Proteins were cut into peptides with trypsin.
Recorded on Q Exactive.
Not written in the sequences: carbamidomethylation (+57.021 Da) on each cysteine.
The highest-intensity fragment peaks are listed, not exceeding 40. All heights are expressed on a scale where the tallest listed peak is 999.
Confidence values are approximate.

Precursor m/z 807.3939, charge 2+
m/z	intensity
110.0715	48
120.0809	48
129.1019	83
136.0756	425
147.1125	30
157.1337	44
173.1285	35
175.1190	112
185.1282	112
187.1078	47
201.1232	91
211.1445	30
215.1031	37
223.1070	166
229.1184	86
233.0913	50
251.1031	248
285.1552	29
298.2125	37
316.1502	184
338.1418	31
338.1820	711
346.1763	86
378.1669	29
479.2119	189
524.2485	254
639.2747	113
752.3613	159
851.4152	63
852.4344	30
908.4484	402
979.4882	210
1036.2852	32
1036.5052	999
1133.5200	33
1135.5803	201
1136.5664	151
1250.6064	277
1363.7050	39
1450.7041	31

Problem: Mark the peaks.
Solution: 175.1190 is y1, 338.1820 is y2, 524.2485 is y4, 639.2747 is y5, 752.3613 is y6, 851.4152 is y7, 908.4484 is y8, 979.4882 is y9, 1036.5052 is y10, 1135.5803 is y11, 1250.6064 is y12, 1363.7050 is y13, 1450.7041 is y14, 251.1031 is b2, 479.2119 is b4, 233.0913 is b2-H2O, 346.1763 is b3-H2O, 223.1070 is a2, 173.1285 is int(SI-CO), 187.1078 is int(DV-CO), 201.1232 is int(SI), 215.1031 is int(DV), 229.1184 is int(ID), 285.1552 is int(VGAG), 316.1502 is int(SID), 136.0756 is imm. Y

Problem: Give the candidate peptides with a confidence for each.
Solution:
* YSIDVGAGVIDADYR (99%)

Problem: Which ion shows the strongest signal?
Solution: m/z 1036.5052, ion y10, the last 10 residues (GAGVIDADYR), charge 1+.

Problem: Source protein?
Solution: Deoxyuridine 5'-triphosphate nucleotidohydrolase (P32518), residues 98 to 112; it is shared, with other genes numbering 1.

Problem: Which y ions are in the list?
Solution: y1, y2, y4, y5, y6, y7, y8, y9, y10, y11, y12, y13 and y14.

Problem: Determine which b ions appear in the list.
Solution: b2 and b4.